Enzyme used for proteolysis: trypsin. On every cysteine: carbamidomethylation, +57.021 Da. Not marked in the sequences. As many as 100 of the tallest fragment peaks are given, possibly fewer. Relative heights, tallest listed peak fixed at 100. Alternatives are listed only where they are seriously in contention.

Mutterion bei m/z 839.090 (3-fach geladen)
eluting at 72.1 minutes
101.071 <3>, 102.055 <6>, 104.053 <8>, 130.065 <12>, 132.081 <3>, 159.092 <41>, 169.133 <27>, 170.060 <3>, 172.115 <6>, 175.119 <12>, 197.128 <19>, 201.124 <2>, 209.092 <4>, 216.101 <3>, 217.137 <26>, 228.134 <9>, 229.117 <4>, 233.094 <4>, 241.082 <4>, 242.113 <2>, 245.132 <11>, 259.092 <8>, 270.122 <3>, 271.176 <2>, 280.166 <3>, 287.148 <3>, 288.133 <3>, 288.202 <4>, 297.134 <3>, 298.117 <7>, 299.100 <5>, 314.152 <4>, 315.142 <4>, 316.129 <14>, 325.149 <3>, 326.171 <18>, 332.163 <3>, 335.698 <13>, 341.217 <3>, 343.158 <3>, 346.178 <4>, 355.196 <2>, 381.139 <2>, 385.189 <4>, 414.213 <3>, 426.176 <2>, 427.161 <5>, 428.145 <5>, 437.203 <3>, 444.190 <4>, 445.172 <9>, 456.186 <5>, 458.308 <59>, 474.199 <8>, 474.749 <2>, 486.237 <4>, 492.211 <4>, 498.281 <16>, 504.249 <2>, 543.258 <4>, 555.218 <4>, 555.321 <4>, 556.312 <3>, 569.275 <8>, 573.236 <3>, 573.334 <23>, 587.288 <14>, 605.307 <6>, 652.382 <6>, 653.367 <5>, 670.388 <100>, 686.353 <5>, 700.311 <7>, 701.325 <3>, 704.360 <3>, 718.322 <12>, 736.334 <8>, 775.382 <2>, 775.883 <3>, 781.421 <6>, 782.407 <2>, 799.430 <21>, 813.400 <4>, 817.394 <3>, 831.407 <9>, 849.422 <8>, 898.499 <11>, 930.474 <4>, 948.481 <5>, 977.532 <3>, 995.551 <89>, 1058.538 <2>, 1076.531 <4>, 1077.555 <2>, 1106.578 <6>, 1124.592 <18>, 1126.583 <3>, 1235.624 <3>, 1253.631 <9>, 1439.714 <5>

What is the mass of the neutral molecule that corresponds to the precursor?
Using (m/z − 1.00728) × 3, the mass is 2514.248 Da.

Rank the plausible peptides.
MLSATTMIVQWEEPVEPN(deam)GLIR
Match confidence: confident, 99%

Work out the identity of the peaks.
mz,ion
175.119,y1 +R
288.202,y2 +I
458.308,y4 +GL
573.334,y5 +N(deam)
670.388,y6 +P
335.698,y6++
799.430,y7 +E
898.499,y8 +V
995.551,y9 +P
498.281,y9++
1124.592,y10 +E
1253.631,y11 +E
1439.714,y12 +W
245.132,b2 +ML
332.163,b3 +S
504.249,b5 +AT
736.334,b7 +TM
849.422,b8 +I
948.481,b9 +V
271.176,y2-NH3
556.312,y5-NH3
653.367,y6-NH3
781.421,y7-H2O
782.407,y7-NH3
977.532,y9-H2O
1106.578,y10-H2O
1235.624,y11-H2O
775.382,y13-H2O++
775.883,y13-NH3++
314.152,b3-H2O
385.189,b4-H2O
486.237,b5-H2O
587.288,b6-H2O
718.322,b7-H2O
831.407,b8-H2O
930.474,b9-H2O
1058.538,b10-H2O
217.137,a2
169.133,PV-CO internal
197.128,PV internal
201.124,LS internal
228.134,VQ internal
229.117,VE internal
233.094,TM internal
241.082,EE-H2O internal
259.092,EE internal
287.148,QW-CO internal
288.133,WE-CO internal
298.117,WE-H2O internal
315.142,QW internal
316.129,WE internal
326.171,EPV internal
341.217,IVQ internal
346.178,TMI internal
414.213,VQW internal
426.176,QWE-H2O internal
427.161,WEE-H2O internal
444.190,QWE internal
445.172,WEE internal
543.258,VQWE internal
101.071,immonium Q
102.055,immonium E
104.053,immonium M
159.092,immonium W